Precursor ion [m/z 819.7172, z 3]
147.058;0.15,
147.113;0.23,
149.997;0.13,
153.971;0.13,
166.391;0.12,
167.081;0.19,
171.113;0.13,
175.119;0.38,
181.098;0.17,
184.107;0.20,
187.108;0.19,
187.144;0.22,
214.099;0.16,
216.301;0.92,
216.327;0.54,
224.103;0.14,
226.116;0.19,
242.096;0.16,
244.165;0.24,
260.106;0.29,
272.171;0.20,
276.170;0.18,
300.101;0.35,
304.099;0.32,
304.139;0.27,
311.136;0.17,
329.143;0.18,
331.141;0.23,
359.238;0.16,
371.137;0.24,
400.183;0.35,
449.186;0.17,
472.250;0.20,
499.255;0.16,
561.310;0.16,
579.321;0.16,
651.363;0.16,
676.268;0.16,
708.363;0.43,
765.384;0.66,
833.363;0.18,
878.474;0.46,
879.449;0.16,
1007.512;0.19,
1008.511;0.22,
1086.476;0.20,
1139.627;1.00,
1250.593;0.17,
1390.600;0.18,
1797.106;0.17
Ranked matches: no reliable match
Measured neutral mass: 2456.130 Da

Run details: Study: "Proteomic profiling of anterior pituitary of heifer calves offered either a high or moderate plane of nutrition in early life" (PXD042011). Derived from Bos taurus. The study asks how an enhanced plane of nutrition in early life affects the anterior pituitary proteome of heifer calves. Calves were fed a high or moderate plane of nutrition from 3 to 21 weeks of age. Anterior pituitary tissue was then harvested for label-free proteomics. Experimental condition: material: anterior pituitary; time: 21 weeks of age. Digestion protease: trypsin. Note that the data were acquired on Q Exactive HF with HCD fragmentation.